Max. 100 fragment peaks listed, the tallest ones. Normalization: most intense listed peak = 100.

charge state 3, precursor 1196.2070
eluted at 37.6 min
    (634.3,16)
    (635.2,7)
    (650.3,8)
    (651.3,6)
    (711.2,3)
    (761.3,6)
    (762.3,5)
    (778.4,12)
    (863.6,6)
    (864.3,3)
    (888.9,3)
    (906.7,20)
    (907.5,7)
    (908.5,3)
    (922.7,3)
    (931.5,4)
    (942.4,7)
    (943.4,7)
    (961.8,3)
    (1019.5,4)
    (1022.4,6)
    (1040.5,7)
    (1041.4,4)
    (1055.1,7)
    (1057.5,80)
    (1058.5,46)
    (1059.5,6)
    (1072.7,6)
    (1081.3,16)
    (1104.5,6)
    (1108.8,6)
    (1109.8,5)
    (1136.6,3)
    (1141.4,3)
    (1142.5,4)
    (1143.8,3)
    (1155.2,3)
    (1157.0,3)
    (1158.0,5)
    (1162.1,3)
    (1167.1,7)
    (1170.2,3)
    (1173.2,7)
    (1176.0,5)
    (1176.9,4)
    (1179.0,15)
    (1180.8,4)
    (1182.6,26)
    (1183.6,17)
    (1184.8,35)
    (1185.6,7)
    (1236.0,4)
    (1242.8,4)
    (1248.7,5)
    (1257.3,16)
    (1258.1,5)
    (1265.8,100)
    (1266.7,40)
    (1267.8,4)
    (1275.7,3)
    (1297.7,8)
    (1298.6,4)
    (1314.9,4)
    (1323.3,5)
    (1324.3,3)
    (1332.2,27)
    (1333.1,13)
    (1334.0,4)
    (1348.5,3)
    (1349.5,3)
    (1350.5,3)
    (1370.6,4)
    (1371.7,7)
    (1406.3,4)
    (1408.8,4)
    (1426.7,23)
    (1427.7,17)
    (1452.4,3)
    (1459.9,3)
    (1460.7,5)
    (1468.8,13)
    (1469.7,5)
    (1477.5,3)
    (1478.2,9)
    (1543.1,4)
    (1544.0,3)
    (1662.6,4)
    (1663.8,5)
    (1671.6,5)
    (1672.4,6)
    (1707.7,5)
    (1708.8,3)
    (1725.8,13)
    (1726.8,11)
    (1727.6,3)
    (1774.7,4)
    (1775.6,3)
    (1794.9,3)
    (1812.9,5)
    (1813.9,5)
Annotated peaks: 650.3 (y5); 778.4 (y6); 1019.5 (y8); 1182.6 (y9); 1297.7 (y10); 1426.7 (y11); 1725.8 (y14); 1812.9 (y15); 1173.2 (y19²⁺); 1265.8 (y21²⁺); 634.3 (b5); 942.4 (b8); 1057.5 (b9); 1370.6 (b12); 1081.3 (b19²⁺); 1040.5 (b9-NH3); 1332.2 (b23-H2O²⁺); 906.7 (y7 or y15²⁺); 635.2 (b5+i); 1041.4 (b9-NH3+i); 1058.5 (b9+i); 1183.6 (y9+i); 1298.6 (y10+i); 1427.7 (y11+i); 1726.8 (y14+i); 1813.9 (y15+i)
Match: YNEARPPNN[+0.9840]GQKC[+71.0371]TESPSDEDYIKQFQEAR
Probability correct: 85%
Protein match: Isthmin-1 (Ism1, A2ATD1)
Taxon: Mus musculus

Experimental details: Sample organism: Mus musculus. Digestion was done with trypsin. Tandem mass spectra were obtained by CID. Fragment masses are of low resolution, good to about 0.5 m/z.